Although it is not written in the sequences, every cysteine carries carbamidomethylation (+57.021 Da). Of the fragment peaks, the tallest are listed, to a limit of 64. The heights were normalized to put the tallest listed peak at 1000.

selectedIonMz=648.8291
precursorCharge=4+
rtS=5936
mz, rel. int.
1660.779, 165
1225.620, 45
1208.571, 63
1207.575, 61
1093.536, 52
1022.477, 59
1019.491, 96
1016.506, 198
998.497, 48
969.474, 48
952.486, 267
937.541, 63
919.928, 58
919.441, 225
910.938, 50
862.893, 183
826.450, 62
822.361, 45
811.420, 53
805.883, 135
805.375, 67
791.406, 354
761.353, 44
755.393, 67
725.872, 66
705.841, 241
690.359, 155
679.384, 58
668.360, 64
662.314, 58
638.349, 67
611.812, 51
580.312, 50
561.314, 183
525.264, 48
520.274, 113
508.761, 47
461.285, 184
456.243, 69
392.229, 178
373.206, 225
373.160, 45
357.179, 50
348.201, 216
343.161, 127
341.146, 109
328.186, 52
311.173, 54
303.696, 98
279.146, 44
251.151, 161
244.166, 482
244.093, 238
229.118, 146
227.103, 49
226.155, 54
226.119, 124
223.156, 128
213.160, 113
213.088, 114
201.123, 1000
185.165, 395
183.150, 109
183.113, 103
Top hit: VLDGAVTVLDAQSGVEPQTETVWR with a sodium ion in place of a proton (+21.982 Da); the site is not settled (probable, 90%)
Peak assignments: a2+ at 185.165; b2+ at 213.160; int. DGA at 244.093; b3+ at 328.186; int. DGAV at 343.161; int. LDGA at 357.179; b5+ at 456.243; y8++ at 508.761; y4+ at 561.314; b7-H2O+ at 638.349; y11++ at 662.314; y5+ at 690.359; y12++ at 705.841; y13-NH3++ at 761.353; y6+ at 791.406; y14++ at 805.375; y15++ at 862.893; y16-NH3++ at 910.938; y16++ at 919.441; y8-H2O+ at 998.497; y8+ at 1016.506; y18++ at 1019.491

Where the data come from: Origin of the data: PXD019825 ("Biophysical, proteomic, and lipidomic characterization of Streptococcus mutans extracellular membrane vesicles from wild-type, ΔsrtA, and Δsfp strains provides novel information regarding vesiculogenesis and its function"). The sample was obtained from Streptococcus mutans serotype C. Recorded for this sample: material: cytoplasmic membrane; medium: Terleckyj defined medium; genotype: srtA deletion. The digest was prepared with trypsin. Source instrument: Q Exactive HF.